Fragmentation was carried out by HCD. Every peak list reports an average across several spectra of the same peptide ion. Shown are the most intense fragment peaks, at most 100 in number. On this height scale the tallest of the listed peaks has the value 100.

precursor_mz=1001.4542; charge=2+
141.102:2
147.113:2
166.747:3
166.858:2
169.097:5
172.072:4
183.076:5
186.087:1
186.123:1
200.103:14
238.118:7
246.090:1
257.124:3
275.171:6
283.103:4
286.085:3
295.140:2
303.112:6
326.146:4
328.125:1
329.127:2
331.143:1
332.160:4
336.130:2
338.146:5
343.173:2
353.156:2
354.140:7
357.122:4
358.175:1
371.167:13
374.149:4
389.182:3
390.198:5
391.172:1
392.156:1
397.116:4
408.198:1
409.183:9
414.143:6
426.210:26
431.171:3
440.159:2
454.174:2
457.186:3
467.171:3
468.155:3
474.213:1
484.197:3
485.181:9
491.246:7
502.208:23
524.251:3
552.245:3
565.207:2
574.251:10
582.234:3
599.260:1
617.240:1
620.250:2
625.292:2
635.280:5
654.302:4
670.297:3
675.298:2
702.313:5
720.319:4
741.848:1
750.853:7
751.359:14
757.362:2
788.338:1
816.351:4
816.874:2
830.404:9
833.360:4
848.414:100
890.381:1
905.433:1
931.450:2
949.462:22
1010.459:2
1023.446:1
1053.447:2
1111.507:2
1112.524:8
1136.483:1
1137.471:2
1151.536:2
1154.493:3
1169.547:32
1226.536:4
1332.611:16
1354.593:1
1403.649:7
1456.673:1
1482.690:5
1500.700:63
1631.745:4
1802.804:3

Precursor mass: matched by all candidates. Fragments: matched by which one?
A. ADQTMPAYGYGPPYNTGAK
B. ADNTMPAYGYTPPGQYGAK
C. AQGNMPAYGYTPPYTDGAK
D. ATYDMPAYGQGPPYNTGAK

Answer: C, AQGNMPAYGYTPPYTDGAK. Compare the matched b and y ions: 2 for A, 2 for B, 25 for C and 3 for D.

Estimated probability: 0.99
Identified fragments: 141.102 (internal PA-CO), 147.113 (y1+), 169.097 (internal PA), 172.072 (internal GN), 183.076 (b2-NH3+), 186.087 (internal QG), 200.103 (b2+), 246.090 (internal NM), 257.124 (b3+), 275.171 (y3+), 303.112 (internal GNM), 332.160 (internal PAY), 343.173 (a4+), 353.156 (b4-H2O+), 354.140 (b4-NH3+), 358.175 (internal PPY), 371.167 (b4+), 389.182 (internal PAYG), 390.198 (y4+), 431.171 (internal QGNM), 474.213 (a5+), 484.197 (b5-H2O+), 485.181 (b5-NH3+), 491.246 (y5+), 502.208 (b5+), 552.245 (internal PAYGY), 574.251 (internal PPYTD), 582.234 (b6-NH3+), 599.260 (b6+), 670.297 (b7+), 741.848 (y14-H2O++), 750.853 (y14++), 751.359 (y7+), 830.404 (y8-H2O+), 833.360 (b8+), 848.414 (y8+), 890.381 (b9+), 931.450 (y9-H2O+), 949.462 (y9+), 1053.447 (b10+), 1112.524 (y10+), 1136.483 (b11-H2O+), 1137.471 (b11-NH3+), 1151.536 (y11-H2O+), 1154.493 (b11+), 1169.547 (y11+), 1332.611 (y12+), 1403.649 (y13+), 1482.690 (y14-H2O+), 1500.700 (y14+), 1631.745 (y15+), 1802.804 (y17+)